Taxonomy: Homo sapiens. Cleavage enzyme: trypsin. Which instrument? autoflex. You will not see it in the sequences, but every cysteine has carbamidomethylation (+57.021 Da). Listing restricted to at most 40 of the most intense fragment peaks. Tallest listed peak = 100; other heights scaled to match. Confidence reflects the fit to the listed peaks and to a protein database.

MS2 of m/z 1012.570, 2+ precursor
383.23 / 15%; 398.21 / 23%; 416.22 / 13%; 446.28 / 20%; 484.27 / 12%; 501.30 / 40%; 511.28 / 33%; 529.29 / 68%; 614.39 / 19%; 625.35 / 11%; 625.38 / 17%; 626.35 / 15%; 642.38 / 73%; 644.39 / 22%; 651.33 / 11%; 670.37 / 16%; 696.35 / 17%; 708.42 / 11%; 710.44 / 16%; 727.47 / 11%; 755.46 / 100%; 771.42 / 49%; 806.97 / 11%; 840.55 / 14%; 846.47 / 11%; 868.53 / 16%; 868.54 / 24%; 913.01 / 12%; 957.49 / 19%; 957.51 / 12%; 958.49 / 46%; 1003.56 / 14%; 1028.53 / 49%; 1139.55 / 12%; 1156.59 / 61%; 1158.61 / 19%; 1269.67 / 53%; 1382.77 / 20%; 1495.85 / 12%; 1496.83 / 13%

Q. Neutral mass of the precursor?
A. 2023.125 Da, where the mass equals 2 times (m/z − 1.00728).

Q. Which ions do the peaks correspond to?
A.
* 446.28 = y(3)
* 670.37 = y(5)
* 771.42 = y(6)
* 957.49 = y(7)
* 1028.53 = y(8)
* 1156.59 = y(9)
* 1269.67 = y(10)
* 1382.77 = y(11)
* 1495.85 = y(12)
* 416.22 = b(4)
* 529.29 = b(5)
* 642.38 = b(6)
* 755.46 = b(7)
* 868.54 = b(8)
* 846.47 = b(15)^2+
* 1139.55 = y(9)-NH3
* 626.35 = y(10)-H2O^2+
* 398.21 = b(4)-H2O
* 511.28 = b(5)-H2O
* 625.35 = b(6)-NH3
* 501.30 = a(5)
* 614.39 = a(6)
* 727.47 = a(7)
* 840.55 = a(8)
* 1003.56 = p-H2O^2+

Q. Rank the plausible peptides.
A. LSSQLILLQAWTSHLWK - 0.99